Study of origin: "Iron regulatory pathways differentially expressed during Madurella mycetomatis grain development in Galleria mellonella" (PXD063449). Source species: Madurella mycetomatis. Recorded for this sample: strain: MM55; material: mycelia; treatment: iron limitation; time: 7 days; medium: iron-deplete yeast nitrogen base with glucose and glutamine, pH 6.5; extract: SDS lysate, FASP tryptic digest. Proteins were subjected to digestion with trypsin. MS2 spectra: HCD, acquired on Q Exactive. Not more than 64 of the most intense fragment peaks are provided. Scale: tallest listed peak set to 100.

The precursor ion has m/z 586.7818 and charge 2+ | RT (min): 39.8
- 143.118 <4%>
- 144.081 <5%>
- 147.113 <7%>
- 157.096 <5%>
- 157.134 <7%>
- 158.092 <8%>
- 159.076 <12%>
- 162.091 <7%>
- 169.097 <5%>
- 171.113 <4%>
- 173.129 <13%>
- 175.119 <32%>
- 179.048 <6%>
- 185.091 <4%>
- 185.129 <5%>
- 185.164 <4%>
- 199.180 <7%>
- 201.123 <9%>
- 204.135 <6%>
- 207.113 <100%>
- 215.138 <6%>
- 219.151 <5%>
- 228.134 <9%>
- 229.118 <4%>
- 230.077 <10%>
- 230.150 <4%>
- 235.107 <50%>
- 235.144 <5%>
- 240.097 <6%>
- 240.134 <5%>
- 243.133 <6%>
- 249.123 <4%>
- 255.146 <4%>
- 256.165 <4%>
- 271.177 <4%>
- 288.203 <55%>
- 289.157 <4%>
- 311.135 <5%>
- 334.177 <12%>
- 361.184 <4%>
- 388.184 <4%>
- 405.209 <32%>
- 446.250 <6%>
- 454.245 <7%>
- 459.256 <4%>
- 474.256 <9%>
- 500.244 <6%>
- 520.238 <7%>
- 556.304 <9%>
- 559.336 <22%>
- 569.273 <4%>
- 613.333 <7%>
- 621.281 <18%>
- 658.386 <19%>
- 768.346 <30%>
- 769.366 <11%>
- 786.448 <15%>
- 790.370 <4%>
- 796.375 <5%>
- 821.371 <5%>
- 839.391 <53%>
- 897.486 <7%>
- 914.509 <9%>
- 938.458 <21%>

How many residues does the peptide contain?
10 residues in total.

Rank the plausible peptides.
SFVAFTDTER
Match confidence: very strong, 99%
Could also be: none close

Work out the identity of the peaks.
| m/z | ion |
|---|---|
| 143.118 | internal-VA-CO |
| 158.092 | y1-NH3 |
| 171.113 | internal-VA |
| 175.119 | y1 |
| 207.113 | a2 |
| 235.107 | b2 |
| 249.123 | internal-FT |
| 334.177 | b3 |
| 388.184 | y3-NH3 |
| 405.209 | b4 |
| 520.238 | y4 |
| 621.281 | y5 |
| 768.346 | b7 |
| 821.371 | y7-H2O |
| 839.391 | y7 |
| 938.458 | y8 |

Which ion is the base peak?
Peak m/z 207.113 -> a2: the first 2 residues (SF), charge 1+, minus CO.

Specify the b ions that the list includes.
b2, b3, b4 and b7.